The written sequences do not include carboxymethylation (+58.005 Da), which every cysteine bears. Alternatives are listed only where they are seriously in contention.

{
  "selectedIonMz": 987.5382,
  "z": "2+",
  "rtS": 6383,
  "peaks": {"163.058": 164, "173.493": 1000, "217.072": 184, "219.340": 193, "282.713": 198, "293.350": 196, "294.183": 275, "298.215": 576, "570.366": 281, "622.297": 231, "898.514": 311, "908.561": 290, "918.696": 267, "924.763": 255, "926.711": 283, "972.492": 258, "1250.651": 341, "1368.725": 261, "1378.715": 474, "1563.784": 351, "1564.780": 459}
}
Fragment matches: 294.183 y2, 1250.651 y10, 1378.715 y12, 1563.784 y14, 298.215 b3, 1564.780 y14 13C
Top hit: LLALGQGAWDLIDSQVFK - 0.90
Mods: none
Calculated mass: 1973.0622 Da
Precursor error: -0.2 ppm
Share of listed intensity explained: 36%
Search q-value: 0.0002
Protein's organism: Mus musculus
Residues whose order the peaks leave open: L1-A3, G5-Q6, G7-A8, W9-V16, F17-K18

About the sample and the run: The sample comes from Mus musculus. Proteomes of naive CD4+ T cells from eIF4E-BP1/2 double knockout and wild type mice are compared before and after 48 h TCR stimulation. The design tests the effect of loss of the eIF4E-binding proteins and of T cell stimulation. The sample: material: CD4+ T cells. The protein sample was treated with trypsin for digestion. Source instrument: Orbitrap Fusion.